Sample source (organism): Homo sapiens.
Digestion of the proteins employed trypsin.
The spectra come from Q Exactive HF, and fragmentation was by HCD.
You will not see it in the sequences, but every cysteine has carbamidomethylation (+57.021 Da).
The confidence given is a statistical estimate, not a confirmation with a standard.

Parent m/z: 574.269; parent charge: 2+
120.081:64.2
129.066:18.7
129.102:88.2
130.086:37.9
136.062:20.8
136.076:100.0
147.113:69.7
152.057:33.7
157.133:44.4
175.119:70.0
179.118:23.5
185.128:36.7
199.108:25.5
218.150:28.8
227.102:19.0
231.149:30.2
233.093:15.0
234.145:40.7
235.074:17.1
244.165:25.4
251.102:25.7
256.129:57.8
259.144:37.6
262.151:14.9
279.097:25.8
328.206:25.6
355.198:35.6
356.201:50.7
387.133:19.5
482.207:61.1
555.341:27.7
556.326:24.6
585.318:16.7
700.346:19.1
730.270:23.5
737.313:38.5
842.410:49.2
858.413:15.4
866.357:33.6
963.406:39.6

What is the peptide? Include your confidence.
IAPECVEDSK
Confidence in the match: firm

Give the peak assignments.
147.113 = y1 | 234.145 = y2 | 737.313 = y6 | 866.357 = y7 | 963.406 = y8 | 482.207 = y8^2+ | 185.128 = b2 | 129.102 = y1-H2O | 130.086 = y1-NH3 | 157.133 = a2 | 387.133 = internal-PEC | 730.270 = internal-PECVED

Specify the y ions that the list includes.
y1, y2, y6, y7 and y8.

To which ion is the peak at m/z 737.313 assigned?
m/z 737.313 is labelled y6, which refers to the last 6 residues (CVEDSK), charge 1+.

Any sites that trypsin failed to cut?
Missed sites: 0.